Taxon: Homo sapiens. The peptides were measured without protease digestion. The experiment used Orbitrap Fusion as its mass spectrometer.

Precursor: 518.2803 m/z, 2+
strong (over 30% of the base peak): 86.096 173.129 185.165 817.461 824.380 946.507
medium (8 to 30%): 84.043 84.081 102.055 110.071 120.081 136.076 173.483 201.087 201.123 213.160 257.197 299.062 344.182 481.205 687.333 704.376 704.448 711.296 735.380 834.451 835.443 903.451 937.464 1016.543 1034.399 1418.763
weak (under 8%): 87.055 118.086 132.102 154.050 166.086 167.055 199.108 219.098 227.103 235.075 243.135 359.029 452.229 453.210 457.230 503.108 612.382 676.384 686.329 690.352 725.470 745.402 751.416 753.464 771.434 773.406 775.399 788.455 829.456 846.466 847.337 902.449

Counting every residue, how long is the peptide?
Length: 9 residues.

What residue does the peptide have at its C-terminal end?
That is alanine (A).

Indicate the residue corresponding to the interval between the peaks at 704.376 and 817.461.
The observed gap, 113.085, agrees with the residue mass of leucine or isoleucine (L/I), 113.084.

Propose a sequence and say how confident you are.
1. SIM[Oxidation]RSLLEA - 95%

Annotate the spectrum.
219.098 [y(2)+]; 835.443 [y(7)+]; 201.123 [b(2)+]; 704.376 [b(6)+]; 817.461 [b(7)+]; 946.507 [b(8)+]; 201.087 [y(2)-H2O+]; 771.434 [y(7)-CH4SO+]; 344.182 [b(6)-NH3++]; 753.464 [b(7)-CH4SO+]; 173.129 [a(2)+]; 676.384 [a(6)+]; 84.043 [E-H2O immonium]; 86.096 [L/I immonium]; 102.055 [E immonium]

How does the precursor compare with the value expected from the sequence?
Error +2.9 ppm vs. calculated m/z 518.2788.

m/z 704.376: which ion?
m/z 704.376, ion b(6)+, the first 6 residues (SIMRSL), charge 1+.

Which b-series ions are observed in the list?
b2, b6, b7 and b8.